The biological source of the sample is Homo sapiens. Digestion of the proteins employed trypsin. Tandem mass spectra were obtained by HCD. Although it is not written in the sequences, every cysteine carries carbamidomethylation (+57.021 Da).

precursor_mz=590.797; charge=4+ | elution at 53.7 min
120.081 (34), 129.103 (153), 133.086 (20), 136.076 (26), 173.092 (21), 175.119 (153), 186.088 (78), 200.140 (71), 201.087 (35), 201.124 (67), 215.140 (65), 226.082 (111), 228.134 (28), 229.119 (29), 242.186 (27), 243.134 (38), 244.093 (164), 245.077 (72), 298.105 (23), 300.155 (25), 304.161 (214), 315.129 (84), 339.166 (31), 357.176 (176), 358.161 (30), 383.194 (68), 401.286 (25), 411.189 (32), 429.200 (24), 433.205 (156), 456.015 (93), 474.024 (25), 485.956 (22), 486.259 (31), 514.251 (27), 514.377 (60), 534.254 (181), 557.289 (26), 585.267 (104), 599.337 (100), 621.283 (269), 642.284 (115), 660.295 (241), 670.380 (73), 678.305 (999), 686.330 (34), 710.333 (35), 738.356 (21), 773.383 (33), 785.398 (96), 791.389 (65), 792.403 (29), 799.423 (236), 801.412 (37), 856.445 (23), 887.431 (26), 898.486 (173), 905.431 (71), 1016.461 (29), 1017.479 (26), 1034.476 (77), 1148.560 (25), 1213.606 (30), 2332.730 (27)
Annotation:
  175.119 y1
  304.161 y2
  433.205 y3
  534.254 y4
  621.283 y5
  678.305 y6
  791.389 y7
  905.431 y8
  1034.476 y9
  242.186 b2
  486.259 b4
  599.337 b5
  670.380 b6
  799.423 b7
  898.486 b8
  660.295 y6-H2O
  773.383 y7-H2O
  887.431 y8-H2O
  1016.461 y9-H2O
  173.092 int. AE-CO
  186.088 int. AN
  200.140 int. NL-CO
  201.087 int. AE
  201.124 int. EV-CO
  215.140 int. EI-CO
  226.082 int. NE-H2O
  228.134 int. NL
  229.119 int. EV
  243.134 int. EI
  244.093 int. NE
  245.077 int. DE
  300.155 int. AEV
  315.129 int. ANE
  339.166 int. NEI-H2O
  357.176 int. NEI
  358.161 int. DEI
  429.200 int. DEIA
Candidate: LKDEIAEVANEIENLGSTEER as its M+1 isotope
Match confidence: 0.90
Calculated monoisotopic mass: 2358.1551 Da; Matched intensity: 78%; Cleavages seen: 15 of 20; Protein: Cytohesin-1 (CYTH1, Q15438); Observed mass: 2359.159 Da (M+1 peak); Residues whose order the peaks leave open: L1-K2, D3-E4, A9-I12